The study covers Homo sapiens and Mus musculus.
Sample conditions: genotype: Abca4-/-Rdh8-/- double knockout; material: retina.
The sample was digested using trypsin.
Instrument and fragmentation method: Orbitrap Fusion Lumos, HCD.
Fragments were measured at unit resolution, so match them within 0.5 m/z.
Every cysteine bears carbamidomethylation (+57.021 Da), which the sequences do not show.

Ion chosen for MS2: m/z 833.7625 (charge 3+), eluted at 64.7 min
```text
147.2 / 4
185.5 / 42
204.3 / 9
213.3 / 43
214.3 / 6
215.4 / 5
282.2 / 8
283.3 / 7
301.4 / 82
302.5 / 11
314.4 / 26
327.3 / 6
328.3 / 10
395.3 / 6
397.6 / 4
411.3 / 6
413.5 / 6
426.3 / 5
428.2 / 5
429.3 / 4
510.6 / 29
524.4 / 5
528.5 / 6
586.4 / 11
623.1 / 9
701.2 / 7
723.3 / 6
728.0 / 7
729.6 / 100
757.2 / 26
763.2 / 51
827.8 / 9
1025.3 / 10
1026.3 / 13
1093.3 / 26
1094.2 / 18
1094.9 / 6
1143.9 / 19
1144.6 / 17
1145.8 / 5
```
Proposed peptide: VLTPTQVMNRPSSISWDGLDPGK as its M+1 isotope - 30% / something else - 70%
Neutral mass: 2498.266 Da (M+1 peak)
Fragment ions:
m/z 147.2: y(1)
m/z 204.3: y(2)
m/z 301.4: y(3)
m/z 586.4: y(6)
m/z 1093.3: y(20)^2
m/z 1143.9: y(21)^2
m/z 213.3: b(2)
m/z 314.4: b(3)
m/z 411.3: b(4)
m/z 763.2: b(14)^2
m/z 185.5: a(2)
m/z 827.8: precursor-H2O^3